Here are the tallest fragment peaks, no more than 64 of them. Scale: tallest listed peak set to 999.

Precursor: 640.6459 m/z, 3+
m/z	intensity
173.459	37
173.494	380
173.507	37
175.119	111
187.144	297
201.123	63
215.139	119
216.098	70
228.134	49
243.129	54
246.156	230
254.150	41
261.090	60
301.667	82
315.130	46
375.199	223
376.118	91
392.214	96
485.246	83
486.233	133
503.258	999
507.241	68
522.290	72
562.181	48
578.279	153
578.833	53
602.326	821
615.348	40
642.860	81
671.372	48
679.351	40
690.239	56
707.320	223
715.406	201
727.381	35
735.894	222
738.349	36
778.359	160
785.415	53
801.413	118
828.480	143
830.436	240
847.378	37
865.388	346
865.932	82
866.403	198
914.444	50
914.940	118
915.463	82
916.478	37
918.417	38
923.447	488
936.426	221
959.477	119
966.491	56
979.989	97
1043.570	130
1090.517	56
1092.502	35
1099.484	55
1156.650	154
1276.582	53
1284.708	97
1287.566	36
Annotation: 392.21 is y4 | 507.24 is y5 +D | 578.28 is y6 +A | 707.32 is y7 +E | 778.36 is y8 +A | 865.39 is y9 +S | 936.43 is y10 +A | 1099.48 is y11 +Y | 1287.57 is y13 +ST | 215.14 is b2 +TL | 847.38 is y9-H2O | 918.42 is y10-H2O | 615.35 is b6-H2O | 966.49 is b9-H2O | 187.14 is a2
Likeliest peptide: TLASLFSTYASAEADSGTK
Confidence: very strong
Error: -0.1 ppm | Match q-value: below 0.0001 | Source protein: Myosin heavy chain 8 (MYH8, A0A8W4FM10) | Taxon: Sus scrofa | Neutral mass: 1918.916 Da | Order taken from the database: T1-L2, A3-F6, S7-T8, S16-K19
Probably co-isolated: KKLETDISQIQGEMEDIVQEAR (4+), giving 175.12 is y1 | 246.16 is y2 | 375.20 is y3 | 503.26 is y4 | 602.33 is y5 | 715.41 is y6 | 828.48 is b7 | 830.44 is y7 | 959.48 is y8 | 1043.57 is b9 | 1090.52 is y9 | 1156.65 is b10 | 1276.58 is y11 | 1284.71 is b11

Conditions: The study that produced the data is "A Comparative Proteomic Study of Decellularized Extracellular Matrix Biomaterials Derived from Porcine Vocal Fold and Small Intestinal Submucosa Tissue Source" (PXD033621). The sample is from Sus scrofa. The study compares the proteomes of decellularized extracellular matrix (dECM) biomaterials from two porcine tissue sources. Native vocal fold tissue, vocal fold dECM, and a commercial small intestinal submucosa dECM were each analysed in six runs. The digesting enzyme was trypsin. Spectrometer: Orbitrap Fusion.